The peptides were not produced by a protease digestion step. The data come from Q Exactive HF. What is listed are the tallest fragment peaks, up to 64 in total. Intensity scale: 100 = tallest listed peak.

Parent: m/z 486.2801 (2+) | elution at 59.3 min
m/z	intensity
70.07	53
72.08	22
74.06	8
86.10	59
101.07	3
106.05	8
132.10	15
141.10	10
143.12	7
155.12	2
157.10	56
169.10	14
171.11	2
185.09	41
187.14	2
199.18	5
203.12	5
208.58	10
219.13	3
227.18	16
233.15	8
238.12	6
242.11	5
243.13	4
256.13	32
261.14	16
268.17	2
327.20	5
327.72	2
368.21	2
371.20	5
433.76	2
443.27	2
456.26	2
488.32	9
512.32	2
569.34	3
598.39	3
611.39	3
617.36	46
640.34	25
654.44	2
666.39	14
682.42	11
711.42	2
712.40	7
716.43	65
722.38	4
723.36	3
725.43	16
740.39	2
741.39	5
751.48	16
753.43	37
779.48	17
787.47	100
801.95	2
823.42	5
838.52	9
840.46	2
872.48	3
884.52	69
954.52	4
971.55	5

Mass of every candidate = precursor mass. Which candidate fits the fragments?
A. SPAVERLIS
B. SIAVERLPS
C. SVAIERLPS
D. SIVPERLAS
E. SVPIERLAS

A; SPAVERLIS.

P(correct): 0.99
Ions assigned: 70.07 -> Imm-P; 72.08 -> Imm-V; 86.10 -> Imm-L/I; 106.05 -> y1; 141.10 -> int. PA-CO; 143.12 -> int. AV-CO; 157.10 -> a2; 169.10 -> int. PA; 171.11 -> int. AV; 185.09 -> b2; 199.18 -> int. LI-CO; 219.13 -> y2; 227.18 -> int. LI; 238.12 -> b3-H2O; 256.13 -> b3; 268.17 -> int. PAV; 368.21 -> b7-H2O 2+; 433.76 -> b8 2+; 456.26 -> int. AVER; 488.32 -> y4; 512.32 -> int. ERLI; 617.36 -> y5; 640.34 -> b6; 666.39 -> int. PAVERL; 716.43 -> y6; 725.43 -> a7; 753.43 -> b7; 787.47 -> y7; 884.52 -> y8; 971.55 -> precursor